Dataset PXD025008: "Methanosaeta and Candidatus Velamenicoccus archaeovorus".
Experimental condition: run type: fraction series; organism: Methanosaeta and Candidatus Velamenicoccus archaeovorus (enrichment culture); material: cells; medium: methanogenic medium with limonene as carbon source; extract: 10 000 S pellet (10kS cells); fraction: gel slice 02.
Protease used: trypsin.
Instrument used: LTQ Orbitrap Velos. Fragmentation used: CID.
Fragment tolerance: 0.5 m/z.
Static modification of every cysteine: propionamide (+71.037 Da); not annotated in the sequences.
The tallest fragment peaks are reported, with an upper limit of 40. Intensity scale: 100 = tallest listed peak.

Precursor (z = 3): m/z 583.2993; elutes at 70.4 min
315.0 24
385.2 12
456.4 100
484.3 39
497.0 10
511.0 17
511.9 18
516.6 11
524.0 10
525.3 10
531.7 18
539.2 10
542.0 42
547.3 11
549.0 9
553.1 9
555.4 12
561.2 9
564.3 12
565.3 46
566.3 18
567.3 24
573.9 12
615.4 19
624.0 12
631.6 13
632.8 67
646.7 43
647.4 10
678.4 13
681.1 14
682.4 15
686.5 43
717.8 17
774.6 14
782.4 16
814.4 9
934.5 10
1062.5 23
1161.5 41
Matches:
1) ALEAVMDGFQVMPIAR (prob. 99%)
Elemental formula: C77H126N20O22S2; Precursor mass error: -2.1 ppm; Bond coverage: 9 of 15; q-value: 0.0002; Measured neutral mass: 1746.876 Da; Order taken from the database: A1-L2, D7-F9, P13-R16
Fragment matches:
* 456.4 = y4+
* 686.5 = y6+
* 814.4 = y7+
* 567.3 = y10++
* 632.8 = y11++
* 682.4 = y12++
* 717.8 = y13++
* 782.4 = y14++
* 385.2 = b4+
* 484.3 = b5+
* 615.4 = b6+
* 934.5 = b9+
* 1062.5 = b10+
* 531.7 = b10++
* 1161.5 = b11+
* 646.7 = b12++